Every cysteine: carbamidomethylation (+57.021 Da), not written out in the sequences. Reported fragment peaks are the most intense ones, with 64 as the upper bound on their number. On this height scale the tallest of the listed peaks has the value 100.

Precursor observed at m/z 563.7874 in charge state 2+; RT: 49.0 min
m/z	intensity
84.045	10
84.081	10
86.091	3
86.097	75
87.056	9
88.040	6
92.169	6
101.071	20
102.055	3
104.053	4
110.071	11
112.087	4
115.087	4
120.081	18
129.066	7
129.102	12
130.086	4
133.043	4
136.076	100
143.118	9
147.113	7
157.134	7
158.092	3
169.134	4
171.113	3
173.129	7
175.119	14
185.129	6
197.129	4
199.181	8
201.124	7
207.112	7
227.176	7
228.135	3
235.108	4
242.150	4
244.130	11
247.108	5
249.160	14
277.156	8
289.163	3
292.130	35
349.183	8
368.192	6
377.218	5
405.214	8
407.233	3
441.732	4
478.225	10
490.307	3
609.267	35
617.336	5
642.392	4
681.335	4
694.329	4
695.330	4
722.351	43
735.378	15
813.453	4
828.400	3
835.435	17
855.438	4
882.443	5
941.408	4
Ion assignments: {"84.045": "imm(E-H2O)", "86.097": "imm(L/I)", "101.071": "a2", "102.055": "imm(E)", "104.053": "imm(M)", "112.087": "imm(R-NH3)", "129.066": "b2", "136.076": "imm(Y)", "158.092": "y1-NH3", "175.119": "y1", "199.181": "internal-LL-CO", "207.112": "internal-AY-CO", "227.176": "internal-LL", "235.108": "internal-AY", "249.160": "internal-YL-CO", "277.156": "internal-YL", "292.130": "b3", "349.183": "y3", "377.218": "a4", "405.214": "b4", "478.225": "y4", "609.267": "y5", "722.351": "y6", "835.435": "y7"}
Likeliest peptide: GAYLLMESSR, probability 0.99
PTMs: none | Elemental formula: C48H79N13O16S | Mass error: +10.1 ppm | Cleavages seen: 7 of 9 | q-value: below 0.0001 | Species: Mus musculus | Measured neutral mass: 1125.560 Da | Stretches of unproven order: G1-A2

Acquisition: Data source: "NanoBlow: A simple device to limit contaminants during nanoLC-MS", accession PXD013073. The biological source of the sample is Mus musculus. Experimental condition: material: brain tryptic digest; dose: 100 ng peptide injected. Cleaved with trypsin. The mass spectrometer used was Q Exactive, with HCD as the fragmentation method.